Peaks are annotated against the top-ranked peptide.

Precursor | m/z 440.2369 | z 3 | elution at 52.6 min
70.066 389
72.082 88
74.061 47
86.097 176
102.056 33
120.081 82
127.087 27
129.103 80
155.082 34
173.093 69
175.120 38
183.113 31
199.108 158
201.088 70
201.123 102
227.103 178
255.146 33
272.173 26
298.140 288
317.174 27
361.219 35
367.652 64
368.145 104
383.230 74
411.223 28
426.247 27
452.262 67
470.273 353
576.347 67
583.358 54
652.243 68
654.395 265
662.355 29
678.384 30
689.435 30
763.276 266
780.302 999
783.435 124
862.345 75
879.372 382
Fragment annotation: 175.120 y1, 361.219 y3, 576.347 y5, 689.435 y6, 155.082 b2-64, 70.066 Imm-P, 72.082 Imm-V, 86.097 Imm-L/I
Candidate: M(ox)AGPAWISKVSR
Reliability: 0.90
PTMs: oxidation on M1
Theoretical neutral mass: 1317.6863 Da
Mass error: +1.9 ppm
Intensity explained: 17%
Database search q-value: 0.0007
Protein: Isocitrate dehydrogenase [NAD] subunit alpha, mitochondrial (IDH3A, P50213)
Location: 1-12
Species: Homo sapiens
Neutral mass: 1317.689 Da
Residues whose order the peaks leave open: M1-W6, S8-K9, V10-S11

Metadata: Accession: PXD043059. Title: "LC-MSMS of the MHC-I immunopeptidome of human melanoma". The biological material was derived from Homo sapiens. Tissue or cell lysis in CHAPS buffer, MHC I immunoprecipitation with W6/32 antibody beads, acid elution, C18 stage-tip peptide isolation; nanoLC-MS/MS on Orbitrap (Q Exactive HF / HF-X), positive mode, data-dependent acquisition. Conditions of this sample: extract: MHC class I immunoprecipitated peptides. The analysis was done without digesting the sample with a protease.